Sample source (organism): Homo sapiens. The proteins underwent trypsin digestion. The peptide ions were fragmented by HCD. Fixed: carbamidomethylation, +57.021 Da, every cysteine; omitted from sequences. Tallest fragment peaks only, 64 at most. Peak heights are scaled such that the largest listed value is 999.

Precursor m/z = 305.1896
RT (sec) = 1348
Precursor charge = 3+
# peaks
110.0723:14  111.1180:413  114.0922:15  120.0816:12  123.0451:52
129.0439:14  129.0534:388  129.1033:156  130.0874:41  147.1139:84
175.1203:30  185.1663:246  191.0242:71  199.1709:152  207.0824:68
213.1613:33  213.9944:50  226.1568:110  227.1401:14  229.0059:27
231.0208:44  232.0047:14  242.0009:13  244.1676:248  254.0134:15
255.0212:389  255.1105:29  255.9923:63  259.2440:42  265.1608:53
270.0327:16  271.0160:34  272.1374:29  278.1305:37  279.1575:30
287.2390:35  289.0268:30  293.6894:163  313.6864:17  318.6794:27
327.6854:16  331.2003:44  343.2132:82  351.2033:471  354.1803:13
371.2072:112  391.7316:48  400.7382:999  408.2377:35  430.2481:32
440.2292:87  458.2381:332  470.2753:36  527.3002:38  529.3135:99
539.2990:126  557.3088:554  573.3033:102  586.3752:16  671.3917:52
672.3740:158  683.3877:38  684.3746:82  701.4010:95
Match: LVDRVSPK (prob. 0.99)
Theoretical neutral mass: 912.5393 Da | Bond coverage: 6 of 7 | Source protein: Phosphatidylinositol-3-phosphate phosphatase MTMR7 (MTMR7, Q9Y216) | Organism: Homo sapiens | Order not fixed by the main ion series: R4-V5
Matched peaks:
400.7382 → y7++
351.2033 → y6++
458.2381 → internal DRVS
244.1676 → y2
185.1663 → a2
293.6894 → y5++
129.1033 → y1-H2O
371.2072 → internal VDR
226.1568 → y2-H2O
701.4010 → y6
147.1139 → y1
684.3746 → y6-NH3
343.2132 → internal RVS
391.7316 → y7-H2O++
331.2003 → y3
130.0874 → y1-NH3
683.3877 → y6-H2O
470.2753 → internal VDRV
213.1613 → b2
586.3752 → y5
227.1401 → y2-NH3